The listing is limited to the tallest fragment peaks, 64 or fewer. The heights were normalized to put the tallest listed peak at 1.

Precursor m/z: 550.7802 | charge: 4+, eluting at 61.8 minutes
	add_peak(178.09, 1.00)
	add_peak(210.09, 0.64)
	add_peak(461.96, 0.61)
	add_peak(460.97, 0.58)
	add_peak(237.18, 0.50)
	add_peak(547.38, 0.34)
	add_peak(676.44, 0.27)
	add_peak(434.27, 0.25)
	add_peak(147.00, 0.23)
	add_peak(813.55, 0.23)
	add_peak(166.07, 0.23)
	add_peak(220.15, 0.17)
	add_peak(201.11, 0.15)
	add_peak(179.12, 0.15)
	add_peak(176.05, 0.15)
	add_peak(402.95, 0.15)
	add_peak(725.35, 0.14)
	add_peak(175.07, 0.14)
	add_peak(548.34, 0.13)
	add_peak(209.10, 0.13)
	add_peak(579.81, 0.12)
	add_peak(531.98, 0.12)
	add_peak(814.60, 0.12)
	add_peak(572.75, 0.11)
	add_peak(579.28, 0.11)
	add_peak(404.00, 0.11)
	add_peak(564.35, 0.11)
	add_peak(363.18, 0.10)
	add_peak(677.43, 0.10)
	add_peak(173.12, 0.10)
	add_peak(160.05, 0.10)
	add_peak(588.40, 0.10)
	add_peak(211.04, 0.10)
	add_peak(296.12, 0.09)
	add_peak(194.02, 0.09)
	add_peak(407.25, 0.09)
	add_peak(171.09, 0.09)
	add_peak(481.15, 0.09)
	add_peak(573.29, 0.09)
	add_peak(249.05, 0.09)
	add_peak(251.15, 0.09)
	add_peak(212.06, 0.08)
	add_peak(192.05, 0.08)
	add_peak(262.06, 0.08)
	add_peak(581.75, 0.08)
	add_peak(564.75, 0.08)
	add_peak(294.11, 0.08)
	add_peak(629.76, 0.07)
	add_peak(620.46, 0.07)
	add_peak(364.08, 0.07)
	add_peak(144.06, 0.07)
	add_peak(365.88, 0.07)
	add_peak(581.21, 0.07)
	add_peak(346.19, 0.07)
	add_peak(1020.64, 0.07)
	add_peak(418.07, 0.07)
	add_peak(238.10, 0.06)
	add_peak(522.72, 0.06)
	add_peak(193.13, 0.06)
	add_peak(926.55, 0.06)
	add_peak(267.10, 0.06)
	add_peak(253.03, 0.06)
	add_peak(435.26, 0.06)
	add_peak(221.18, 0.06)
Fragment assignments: 175.07 = y1, 363.18 = y3, 434.27 = y4, 547.38 = y5, 676.44 = y6, 813.55 = y7, 407.25 = y7^2+, 926.55 = y8, 620.46 = y11^2+, 237.18 = b2, 481.15 = b8^2+, 581.75 = b10^2+, 346.19 = y3-NH3, 209.10 = a2, 435.26 = y4 isotope, 548.34 = y5 isotope, 677.43 = y6 isotope, 814.60 = y7 isotope
Candidate sequences:
1. VHVEDEN[+0.9840]HISLLHELASTR [strong]
Calculated monoisotopic mass: 2199.0920 Da | Precursor mass error: -0.1 ppm | Backbone bonds with an ion: 10 of 18 | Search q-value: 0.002 | Order not fixed by the main ion series: V1-H2, V3-H8, I9-S10, S17-T18

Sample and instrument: The proteins were cleaved with trypsin. Fragmented using HCD. Fragment masses are of low resolution, good to about 0.5 m/z.